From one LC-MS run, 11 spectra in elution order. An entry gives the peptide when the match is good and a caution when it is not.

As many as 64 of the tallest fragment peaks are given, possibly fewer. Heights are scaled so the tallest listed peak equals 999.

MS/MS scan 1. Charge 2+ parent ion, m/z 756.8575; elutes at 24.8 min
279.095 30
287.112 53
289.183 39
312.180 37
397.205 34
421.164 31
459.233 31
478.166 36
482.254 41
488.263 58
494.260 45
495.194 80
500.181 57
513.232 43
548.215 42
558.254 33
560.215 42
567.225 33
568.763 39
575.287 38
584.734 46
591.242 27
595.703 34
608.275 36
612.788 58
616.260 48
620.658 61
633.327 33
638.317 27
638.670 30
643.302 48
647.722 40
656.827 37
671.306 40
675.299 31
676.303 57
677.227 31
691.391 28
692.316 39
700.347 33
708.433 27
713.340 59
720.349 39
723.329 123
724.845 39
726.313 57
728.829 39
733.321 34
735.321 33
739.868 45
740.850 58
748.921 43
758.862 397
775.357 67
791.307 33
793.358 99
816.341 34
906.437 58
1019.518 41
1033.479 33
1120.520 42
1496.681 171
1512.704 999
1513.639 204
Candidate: SNYELLC[Carbamidomethyl]KDNTR
Confidence in the match: 90%
Molecular formula: C62H101N19O23S; Explained intensity: 32%; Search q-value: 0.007; From protein: Serotransferrin (tfa, A0A8D0AFZ3); Observed mass: 1511.700 Da
Ion assignments: y5 = 633.327 | y11++ = 713.340 | b6 = 720.349 | y6-H2O = 775.357 | y6 = 793.358 | y7 = 906.437 | y8 = 1019.518 | precursor = 1512.704

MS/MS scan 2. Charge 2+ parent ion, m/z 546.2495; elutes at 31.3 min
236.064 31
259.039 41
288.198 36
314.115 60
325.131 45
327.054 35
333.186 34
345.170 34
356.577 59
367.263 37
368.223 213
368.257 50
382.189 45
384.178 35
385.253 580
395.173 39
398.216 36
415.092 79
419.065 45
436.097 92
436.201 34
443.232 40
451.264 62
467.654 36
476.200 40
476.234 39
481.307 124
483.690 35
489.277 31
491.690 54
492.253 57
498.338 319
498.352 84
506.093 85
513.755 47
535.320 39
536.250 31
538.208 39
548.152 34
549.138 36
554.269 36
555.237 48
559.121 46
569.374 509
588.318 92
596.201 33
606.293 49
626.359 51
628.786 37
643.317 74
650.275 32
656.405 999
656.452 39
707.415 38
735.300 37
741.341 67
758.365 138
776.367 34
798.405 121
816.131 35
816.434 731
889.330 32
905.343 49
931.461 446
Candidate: C[Carbamidomethyl]DC[Carbamidomethyl]SALPLR
Confidence in the match: 99%
Molecular formula: C43H74N14O15S2; Explained intensity: 61%; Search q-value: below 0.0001; From protein: Insulin like growth factor binding protein acid labile subunit (igfals, A0A8C9WZS8); Observed mass: 1090.484 Da
Ion assignments: y2 = 288.198 | y3-NH3 = 368.223 | y3 = 385.253 | b3 = 436.097 | y4-NH3 = 481.307 | y4 = 498.338 | y5 = 569.374 | y6 = 656.405 | y7 = 816.434 | y8 = 931.461

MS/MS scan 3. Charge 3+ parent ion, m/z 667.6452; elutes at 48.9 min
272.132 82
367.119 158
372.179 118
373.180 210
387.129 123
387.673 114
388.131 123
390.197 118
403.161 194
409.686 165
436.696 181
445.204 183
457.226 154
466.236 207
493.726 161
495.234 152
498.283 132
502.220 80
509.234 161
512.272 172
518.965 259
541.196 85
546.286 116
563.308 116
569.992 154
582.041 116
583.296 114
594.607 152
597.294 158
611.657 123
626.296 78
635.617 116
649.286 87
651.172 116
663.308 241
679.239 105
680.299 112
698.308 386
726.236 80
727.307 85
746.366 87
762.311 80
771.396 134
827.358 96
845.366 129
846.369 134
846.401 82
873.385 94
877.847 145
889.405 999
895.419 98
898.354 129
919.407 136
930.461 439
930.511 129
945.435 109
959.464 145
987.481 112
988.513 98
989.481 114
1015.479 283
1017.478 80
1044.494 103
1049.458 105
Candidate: APERDEFLGPPEC[Carbamidomethyl]LENK
Confidence in the match: 90%
Molecular formula: C86H133N23O30S; Explained intensity: 39%; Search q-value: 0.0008; From protein: trypsin (cfi, A0A8D0DBK5); Observed mass: 1999.914 Da
Ion assignments: y3-H2O = 372.179 | internal PEC[Carbamidomethyl] = 387.129 | y6-H2O++ = 387.673 | y3 = 390.197 | internal EC[Carbamidomethyl]L = 403.161 | y7-NH3++ = 436.696 | y7++ = 445.204 | y8++ = 493.726 | y5 = 663.308 | b6-H2O = 680.299 | b6 = 698.308 | b7-H2O = 827.358 | b7 = 845.366 | b7 M+1 = 846.369 | y7 = 889.405 | b16-NH3++ = 919.407 | a9 = 987.481 | b9 = 1015.479

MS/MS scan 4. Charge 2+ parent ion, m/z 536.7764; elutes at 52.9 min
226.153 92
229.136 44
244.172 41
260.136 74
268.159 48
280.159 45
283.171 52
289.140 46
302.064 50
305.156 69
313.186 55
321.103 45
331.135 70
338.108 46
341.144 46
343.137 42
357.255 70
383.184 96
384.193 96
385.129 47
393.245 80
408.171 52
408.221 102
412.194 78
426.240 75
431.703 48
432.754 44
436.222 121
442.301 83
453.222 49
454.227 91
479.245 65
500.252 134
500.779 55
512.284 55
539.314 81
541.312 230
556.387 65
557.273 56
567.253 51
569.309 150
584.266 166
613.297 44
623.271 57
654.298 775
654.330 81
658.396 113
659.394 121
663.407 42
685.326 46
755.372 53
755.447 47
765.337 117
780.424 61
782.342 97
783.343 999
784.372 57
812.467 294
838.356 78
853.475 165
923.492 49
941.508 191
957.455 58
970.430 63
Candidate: MEGPGIMLPK
Confidence in the match: 90%
Molecular formula: C47H81N11O13S2; Explained intensity: 12%; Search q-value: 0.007; From protein: protein-glutamine gamma-glutamyltransferase (f13a1b, A0A8D0D3Z2); Observed mass: 1071.538 Da
Ion assignments: y2-H2O = 226.153 | b6-H2O = 567.253 | y6 = 658.396 | y7 = 755.447 | y8 = 812.467 | y9-H2O = 923.492 | y9 = 941.508

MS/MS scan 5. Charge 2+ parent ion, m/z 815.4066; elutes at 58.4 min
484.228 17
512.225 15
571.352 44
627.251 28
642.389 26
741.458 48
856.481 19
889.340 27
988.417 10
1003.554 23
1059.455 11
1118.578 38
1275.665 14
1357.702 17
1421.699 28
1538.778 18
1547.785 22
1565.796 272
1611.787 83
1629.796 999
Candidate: HAM[Oxidation]GVDFDVAPSLVR
Confidence in the match: 99%
Molecular formula: C71H112N20O22S; Explained intensity: 77%; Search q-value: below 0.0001; From protein: Complement component 5 (c5, A0A8C9XJE4); Observed mass: 1628.799 Da
Ion assignments: a5 = 484.228 | b5 = 512.225 | y5 = 571.352 | b6 = 627.251 | y6 = 642.389 | y7 = 741.458 | y8 = 856.481 | b8 = 889.340 | b9 = 988.417 | y9 = 1003.554 | b10 = 1059.455 | y10 = 1118.578 | y13-CH4SO = 1357.702 | y13 = 1421.699 | precursor = 1629.796

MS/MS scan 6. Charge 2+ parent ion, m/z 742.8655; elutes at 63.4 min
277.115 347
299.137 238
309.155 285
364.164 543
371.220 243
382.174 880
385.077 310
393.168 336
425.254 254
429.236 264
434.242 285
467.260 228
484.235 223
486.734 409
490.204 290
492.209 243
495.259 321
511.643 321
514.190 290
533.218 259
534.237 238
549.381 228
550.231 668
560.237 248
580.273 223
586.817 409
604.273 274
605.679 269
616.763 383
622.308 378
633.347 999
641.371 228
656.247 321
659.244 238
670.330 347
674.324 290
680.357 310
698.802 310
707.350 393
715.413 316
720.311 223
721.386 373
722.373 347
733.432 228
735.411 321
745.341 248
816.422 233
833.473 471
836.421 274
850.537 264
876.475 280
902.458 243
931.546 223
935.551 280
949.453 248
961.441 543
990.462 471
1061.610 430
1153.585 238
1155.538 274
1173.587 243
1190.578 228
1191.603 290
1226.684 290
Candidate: FFSLQETGEIDAK
Confidence in the match: 90%
Molecular formula: C67H101N15O23; Explained intensity: 15%; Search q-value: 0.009; From protein: 72 kDa type IV collagenase (mmp2, A0A8D0AE46); Observed mass: 1483.716 Da
Ion assignments: b3-H2O = 364.164 | b3 = 382.174 | y4-NH3 = 429.236 | y9-H2O++ = 486.734 | b4 = 495.259 | y9 = 990.462 | y11 = 1190.578

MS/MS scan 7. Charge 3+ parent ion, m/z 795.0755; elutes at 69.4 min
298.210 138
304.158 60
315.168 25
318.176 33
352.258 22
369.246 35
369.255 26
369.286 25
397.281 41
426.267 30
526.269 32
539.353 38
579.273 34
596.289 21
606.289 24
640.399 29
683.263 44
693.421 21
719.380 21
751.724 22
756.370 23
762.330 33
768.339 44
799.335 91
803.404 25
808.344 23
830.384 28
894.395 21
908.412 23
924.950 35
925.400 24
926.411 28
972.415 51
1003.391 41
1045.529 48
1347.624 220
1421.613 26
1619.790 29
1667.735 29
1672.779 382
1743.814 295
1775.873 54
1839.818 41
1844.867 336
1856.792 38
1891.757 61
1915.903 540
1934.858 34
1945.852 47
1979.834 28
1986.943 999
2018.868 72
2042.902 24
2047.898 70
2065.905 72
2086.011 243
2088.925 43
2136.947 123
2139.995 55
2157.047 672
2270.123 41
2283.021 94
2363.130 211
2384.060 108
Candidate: LLAVAATAPLDAPNRDEVFDER
Confidence in the match: 90%
Molecular formula: C104H167N29O35; Explained intensity: 66%; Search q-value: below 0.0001; From protein: Vinculin (LOC116061149, A0A8C9YUS2); Observed mass: 2382.205 Da
Ion assignments: b3 = 298.210 | y2 = 304.158 | a4 = 369.286 | b4 = 397.281 | b6 = 539.353 | b7 = 640.399 | b8-H2O = 693.421 | y11 = 1347.624 | y14 = 1672.779 | y15 = 1743.814 | y16 = 1844.867 | y17 = 1915.903 | y18 = 1986.943 | y19 = 2086.011 | y20-NH3 = 2139.995 | y20 = 2157.047 | y21 = 2270.123

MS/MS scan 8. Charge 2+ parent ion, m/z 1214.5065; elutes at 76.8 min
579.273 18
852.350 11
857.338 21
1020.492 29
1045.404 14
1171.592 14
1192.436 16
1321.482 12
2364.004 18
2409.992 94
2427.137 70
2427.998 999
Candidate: TSYNLNDVLSEM[Oxidation]GMTDM[Oxidation]FGDR
Confidence in the match: 80%
Observed mass: 2426.998 Da
Ion assignments: b5 = 579.273 | y7 = 857.338 | b9 = 1020.492 | y9 = 1045.404 | y10 = 1192.436 | y11 = 1321.482 | precursor = 2427.998

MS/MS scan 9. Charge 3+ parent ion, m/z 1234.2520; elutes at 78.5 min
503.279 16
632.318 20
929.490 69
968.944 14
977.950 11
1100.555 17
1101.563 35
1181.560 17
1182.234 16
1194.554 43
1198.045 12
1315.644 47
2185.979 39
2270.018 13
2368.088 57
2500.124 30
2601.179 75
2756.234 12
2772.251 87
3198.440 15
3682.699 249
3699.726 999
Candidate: TLQC[Carbamidomethyl]TQHPLDIPDDATFMTTVNTGNPSIEGEGLK
Confidence in the match: 60%
Observed mass: 3699.734 Da
Ion assignments: y5 = 503.279 | y6 = 632.318 | y9 = 929.490 | b17-NH3++ = 968.944 | y11 = 1100.555 | b10 = 1194.554 | y13 = 1315.644 | b19 = 2185.979 | b20-NH3 = 2270.018 | b21-H2O = 2368.088 | b22 = 2500.124 | b23 = 2601.179 | b25 = 2772.251 | b29 = 3198.440

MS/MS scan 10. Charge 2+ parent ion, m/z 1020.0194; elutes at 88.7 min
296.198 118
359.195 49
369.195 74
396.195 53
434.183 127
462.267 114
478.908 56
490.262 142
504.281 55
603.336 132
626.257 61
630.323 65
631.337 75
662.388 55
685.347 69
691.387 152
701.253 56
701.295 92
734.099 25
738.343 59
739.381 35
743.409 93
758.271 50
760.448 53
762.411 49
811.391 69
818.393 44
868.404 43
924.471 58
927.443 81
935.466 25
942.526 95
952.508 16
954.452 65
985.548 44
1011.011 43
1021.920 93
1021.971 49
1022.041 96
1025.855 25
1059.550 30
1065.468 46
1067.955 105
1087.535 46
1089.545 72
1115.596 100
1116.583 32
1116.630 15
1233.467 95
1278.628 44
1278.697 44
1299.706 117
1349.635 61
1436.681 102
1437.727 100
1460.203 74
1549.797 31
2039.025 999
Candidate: YVGGLLSAYYLTGEELYK
Confidence in the match: 90%
Molecular formula: C97H143N19O29; Explained intensity: 39%; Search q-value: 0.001; From protein: alpha-1,2-Mannosidase (LOC116060777, A0A8C9YXP8); Observed mass: 2038.024 Da
Ion assignments: a5 = 462.267 | b5 = 490.262 | b6 = 603.336 | b8-H2O = 743.409 | b9 = 924.471 | y8-NH3 = 935.466 | y8 = 952.508 | precursor-H2O++ = 1011.011 | b10 = 1087.535 | y10 = 1278.628 | y11 = 1349.635 | y12 = 1436.681 | y13 = 1549.797 | precursor = 2039.025

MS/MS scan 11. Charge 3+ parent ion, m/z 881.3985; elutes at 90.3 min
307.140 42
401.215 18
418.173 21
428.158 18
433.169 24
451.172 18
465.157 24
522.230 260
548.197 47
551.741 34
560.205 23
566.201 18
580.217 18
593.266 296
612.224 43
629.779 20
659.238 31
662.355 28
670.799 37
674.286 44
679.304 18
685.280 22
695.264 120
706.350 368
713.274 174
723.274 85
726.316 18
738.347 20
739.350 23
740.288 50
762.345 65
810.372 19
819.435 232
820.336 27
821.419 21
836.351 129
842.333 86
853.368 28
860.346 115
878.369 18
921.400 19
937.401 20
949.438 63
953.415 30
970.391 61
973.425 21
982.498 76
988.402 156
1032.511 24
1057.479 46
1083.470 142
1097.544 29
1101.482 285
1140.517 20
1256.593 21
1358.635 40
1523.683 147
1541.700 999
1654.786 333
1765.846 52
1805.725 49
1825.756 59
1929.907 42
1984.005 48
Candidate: TFDSDFFQLPSTC[Carbamidomethyl]NYLLASQC[Carbamidomethyl]K
Confidence in the match: 99%
Molecular formula: C117H172N28O38S2; Explained intensity: 80%; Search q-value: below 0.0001; Observed mass: 2641.174 Da
Ion assignments: y2 = 307.140 | y7-H2O++ = 401.215 | y3-NH3 = 418.173 | b4-H2O = 433.169 | internal FDSD = 465.157 | y4 = 522.230 | b5-H2O = 548.197 | b5 = 566.201 | y5 = 593.266 | y11-NH3++ = 670.799 | y11++ = 679.304 | a6 = 685.280 | b6-H2O = 695.264 | y6 = 706.350 | b6 = 713.274 | internal PSTC[Carbamidomethyl]NY = 723.274 | y13-H2O++ = 762.345 | y7 = 819.435 | b7-H2O = 842.333 | b7 = 860.346 | b8-H2O = 970.391 | y8 = 982.498 | b8 = 988.402 | b9-H2O = 1083.470 | b9 = 1101.482 | y13-H2O = 1523.683 | y13 = 1541.700 | y14 = 1654.786 | b15-H2O = 1805.725 | y16 = 1929.907

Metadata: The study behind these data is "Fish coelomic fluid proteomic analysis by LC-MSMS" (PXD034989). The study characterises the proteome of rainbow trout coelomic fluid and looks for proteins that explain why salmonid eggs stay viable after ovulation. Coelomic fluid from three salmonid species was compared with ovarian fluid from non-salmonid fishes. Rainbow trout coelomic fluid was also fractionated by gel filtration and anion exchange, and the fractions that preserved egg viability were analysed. Protease: trypsin. Instrument of acquisition: timsTOF Pro.